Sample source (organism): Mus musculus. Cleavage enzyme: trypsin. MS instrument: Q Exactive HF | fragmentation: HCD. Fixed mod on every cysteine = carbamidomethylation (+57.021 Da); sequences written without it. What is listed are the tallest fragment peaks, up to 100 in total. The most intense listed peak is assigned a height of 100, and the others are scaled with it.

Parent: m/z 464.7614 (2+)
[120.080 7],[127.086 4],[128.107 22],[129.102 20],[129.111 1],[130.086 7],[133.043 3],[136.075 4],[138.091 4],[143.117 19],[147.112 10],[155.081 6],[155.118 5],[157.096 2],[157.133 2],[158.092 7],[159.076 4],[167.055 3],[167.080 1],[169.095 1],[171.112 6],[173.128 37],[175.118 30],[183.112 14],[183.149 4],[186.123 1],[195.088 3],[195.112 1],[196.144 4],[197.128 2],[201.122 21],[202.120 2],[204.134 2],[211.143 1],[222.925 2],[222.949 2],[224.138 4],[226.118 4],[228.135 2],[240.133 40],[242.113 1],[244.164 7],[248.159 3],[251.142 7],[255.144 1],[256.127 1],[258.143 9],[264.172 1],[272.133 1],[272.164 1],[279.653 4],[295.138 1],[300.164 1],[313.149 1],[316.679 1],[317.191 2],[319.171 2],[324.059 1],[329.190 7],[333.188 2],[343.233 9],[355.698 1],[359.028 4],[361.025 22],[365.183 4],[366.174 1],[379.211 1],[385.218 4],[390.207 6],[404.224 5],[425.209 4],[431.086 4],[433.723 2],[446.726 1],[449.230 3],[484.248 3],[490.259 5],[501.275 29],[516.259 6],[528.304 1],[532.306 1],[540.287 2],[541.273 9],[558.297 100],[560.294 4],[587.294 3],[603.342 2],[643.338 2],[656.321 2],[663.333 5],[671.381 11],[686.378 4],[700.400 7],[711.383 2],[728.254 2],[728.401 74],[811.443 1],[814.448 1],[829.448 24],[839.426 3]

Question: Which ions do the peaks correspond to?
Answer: 175.118 y1+, 317.191 y3+, 404.224 y4+, 501.275 y5+, 251.142 y5++, 558.297 y6+, 279.653 y6++, 671.381 y7+, 728.401 y8+, 829.448 y9+, 201.122 b2+, 258.143 b3+, 158.092 y1-NH3+, 300.164 y3-NH3+, 484.248 y5-NH3+, 540.287 y6-H2O+, 541.273 y6-NH3+, 355.698 y8-H2O++, 811.443 y9-H2O+, 183.112 b2-H2O+, 240.133 b3-H2O+, 173.128 a2+, 127.086 internal GP-CO, 143.117 internal GI-CO, 155.081 internal GP, 159.076 internal TG, 171.112 internal GI, 228.135 internal GIG, 242.113 internal GPS, 256.127 internal PSA, 313.149 internal GPSA, 129.111 immonium R

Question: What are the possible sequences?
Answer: VTGIGPSAAR (confidence 0.99)
Probably mixed in: RDLMACAQTGSGK [z=3] - 147.112 y1+, 204.134 y2+, 272.133 b2+, 385.218 b3+, 449.230 y5+, 516.259 b4+, 587.294 b5+